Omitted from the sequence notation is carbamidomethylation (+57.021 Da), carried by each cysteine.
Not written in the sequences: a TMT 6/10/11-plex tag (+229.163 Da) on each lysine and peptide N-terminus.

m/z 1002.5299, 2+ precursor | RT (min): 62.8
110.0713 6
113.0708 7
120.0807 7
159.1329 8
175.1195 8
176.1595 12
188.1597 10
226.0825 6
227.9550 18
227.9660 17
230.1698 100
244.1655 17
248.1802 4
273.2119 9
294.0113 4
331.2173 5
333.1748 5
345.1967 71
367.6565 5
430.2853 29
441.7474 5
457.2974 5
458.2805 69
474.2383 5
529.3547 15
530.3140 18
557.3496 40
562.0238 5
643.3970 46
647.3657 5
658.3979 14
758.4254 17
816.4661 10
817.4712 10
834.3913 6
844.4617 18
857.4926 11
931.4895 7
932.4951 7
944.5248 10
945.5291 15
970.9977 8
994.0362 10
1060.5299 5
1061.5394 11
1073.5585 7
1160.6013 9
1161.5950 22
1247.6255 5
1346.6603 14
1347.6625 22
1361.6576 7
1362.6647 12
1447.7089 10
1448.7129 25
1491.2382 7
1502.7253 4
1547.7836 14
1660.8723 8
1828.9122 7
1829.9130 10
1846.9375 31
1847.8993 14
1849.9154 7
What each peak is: [(530.3140, "y3"), (643.3970, "y4"), (758.4254, "y5"), (857.4926, "y6"), (944.5248, "y7"), (1073.5585, "y8"), (1160.6013, "y9"), (1346.6603, "y11"), (1447.7089, "y12"), (345.1967, "b1"), (458.2805, "b2"), (557.3496, "b3"), (658.3979, "b4"), (844.4617, "b6"), (931.4895, "b7"), (1060.5299, "b8"), (1361.6576, "b11"), (430.2853, "a2"), (529.3547, "a3"), (816.4661, "a6"), (230.1698, "intact tag"), (817.4712, "a6 13C"), (932.4951, "b7 13C"), (1347.6625, "y11 13C")]
Shortlist: {"DLVTGESESVDIN(-nh3)GK": "75%"}
Precursor neutral mass: 2003.045 Da

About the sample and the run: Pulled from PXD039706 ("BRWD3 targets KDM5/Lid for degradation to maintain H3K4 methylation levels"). Taxon: Drosophila melanogaster. The study asks how the Cul4-DDB1 substrate receptor BRWD3 controls H3K4 methylation in Drosophila. Anti-HA immunoprecipitates from embryos expressing BRWD3-HA and from Oregon-R control embryos (three biological replicates each) were TMT-labelled, pooled and analysed together to find BRWD3 interactors. Experimental condition: material: embryos; time: 18-24 h after egg laying; extract: anti-HA immunoprecipitation; mixed conditions: BRWD3-HA IP and Oregon-R control IP, 3 replicates each. Enzyme used for proteolysis: trypsin. Tandem mass spectra were obtained on Orbitrap Fusion by means of HCD fragmentation.